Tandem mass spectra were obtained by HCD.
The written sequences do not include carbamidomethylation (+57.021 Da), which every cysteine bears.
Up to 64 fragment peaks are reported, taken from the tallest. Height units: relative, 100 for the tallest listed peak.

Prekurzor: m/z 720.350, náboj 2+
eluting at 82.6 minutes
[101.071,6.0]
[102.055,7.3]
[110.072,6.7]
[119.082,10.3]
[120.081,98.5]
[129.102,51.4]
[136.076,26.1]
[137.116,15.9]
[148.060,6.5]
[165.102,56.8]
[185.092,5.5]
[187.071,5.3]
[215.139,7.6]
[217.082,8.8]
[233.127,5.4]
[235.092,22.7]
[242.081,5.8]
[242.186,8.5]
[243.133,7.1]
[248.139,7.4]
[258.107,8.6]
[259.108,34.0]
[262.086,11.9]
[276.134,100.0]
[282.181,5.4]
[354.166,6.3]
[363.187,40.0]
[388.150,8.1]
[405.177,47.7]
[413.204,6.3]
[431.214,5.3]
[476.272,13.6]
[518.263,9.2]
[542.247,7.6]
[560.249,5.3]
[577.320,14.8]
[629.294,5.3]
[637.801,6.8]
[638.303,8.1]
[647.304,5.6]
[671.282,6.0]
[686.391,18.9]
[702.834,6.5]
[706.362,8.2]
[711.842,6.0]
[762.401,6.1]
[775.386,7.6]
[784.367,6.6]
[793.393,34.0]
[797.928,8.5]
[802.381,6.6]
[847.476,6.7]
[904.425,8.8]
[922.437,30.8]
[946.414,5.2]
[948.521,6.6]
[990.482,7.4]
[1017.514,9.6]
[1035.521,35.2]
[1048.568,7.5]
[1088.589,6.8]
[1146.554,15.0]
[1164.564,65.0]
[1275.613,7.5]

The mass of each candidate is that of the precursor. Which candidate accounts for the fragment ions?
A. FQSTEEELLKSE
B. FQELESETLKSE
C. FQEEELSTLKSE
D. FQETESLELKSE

B, which is FQELESETLKSE. Ion matches (b and y): 6 for A, 14 for B, 10 for C and 9 for D.

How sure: almost certain
Interpreted peaks: [(101.071, "Q immonium"), (102.055, "E immonium"), (120.081, "F immonium"), (148.060, "y1"), (215.139, "int(TL)"), (217.082, "y2-18"), (235.092, "y2"), (242.186, "int(LK)"), (243.133, "int(EL)"), (248.139, "a2"), (258.107, "int(QE)"), (259.108, "b2-17"), (276.134, "b2"), (363.187, "y3"), (388.150, "b3-17"), (405.177, "b3"), (431.214, "int(SETL)"), (476.272, "y4"), (518.263, "b4"), (577.320, "y5"), (629.294, "b5-18"), (638.303, "b11-17^2+"), (647.304, "b5"), (706.362, "y6"), (711.842, "precursor-17^2+"), (775.386, "y7-18"), (793.393, "y7"), (904.425, "y8-18"), (922.437, "y8"), (946.414, "b8-18"), (1017.514, "y9-18"), (1035.521, "y9"), (1146.554, "y10-18"), (1164.564, "y10"), (1275.613, "b11-17")]